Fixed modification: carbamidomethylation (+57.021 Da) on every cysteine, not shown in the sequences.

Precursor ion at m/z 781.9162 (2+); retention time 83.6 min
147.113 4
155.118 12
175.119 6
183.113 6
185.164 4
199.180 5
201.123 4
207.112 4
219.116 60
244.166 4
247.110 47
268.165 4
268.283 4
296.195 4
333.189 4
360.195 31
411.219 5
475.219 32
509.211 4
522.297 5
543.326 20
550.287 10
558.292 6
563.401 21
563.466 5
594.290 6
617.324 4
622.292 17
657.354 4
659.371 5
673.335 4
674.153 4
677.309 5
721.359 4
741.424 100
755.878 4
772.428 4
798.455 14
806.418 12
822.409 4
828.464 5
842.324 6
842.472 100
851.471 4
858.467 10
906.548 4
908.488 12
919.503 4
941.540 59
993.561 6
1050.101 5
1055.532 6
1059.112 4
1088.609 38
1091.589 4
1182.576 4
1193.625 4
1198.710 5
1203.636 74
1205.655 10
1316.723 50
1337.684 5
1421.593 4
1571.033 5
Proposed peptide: M(+15.99)VLDFVTPTPLGTR (prob. 0.99)
Modifications: oxidation on M1 | Precursor error: +0.3 ppm | Share of listed intensity explained: 72% | Bonds covered: 9 of 13 | Protein match: Thioredoxin reductase 1, cytoplasmic (TXNRD1, Q16881) | Protein positions: 189-202 | Neutral mass: 1561.818 Da | Residues the ladder does not order: M1-V2, P8-T9, P10-L11, G12-T13
Fragment ions: 842.472 y8 | 741.424 y7 | 1203.636 y11 | 219.116 a2 | 941.540 y9 | 1316.723 y12 | 247.110 b2 | 1088.609 y10 | 475.219 b4 | 360.195 b3 | 543.326 y5 | 622.292 b5 | 183.113 b2-CH4SO | 175.119 y1 | 558.292 b5-CH4SO | 296.195 b3-CH4SO | 822.409 b7 | 201.123 VT internal | 721.359 b6 | 333.189 y3 | 268.165 PLG internal

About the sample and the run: Derived from Homo sapiens. Sample details: strain: NB4; material: cells; medium: RPMI-1640; method: label-free nanoLC-MS/MS, Q Exactive, Top10 HCD. Method used for fragmentation: HCD.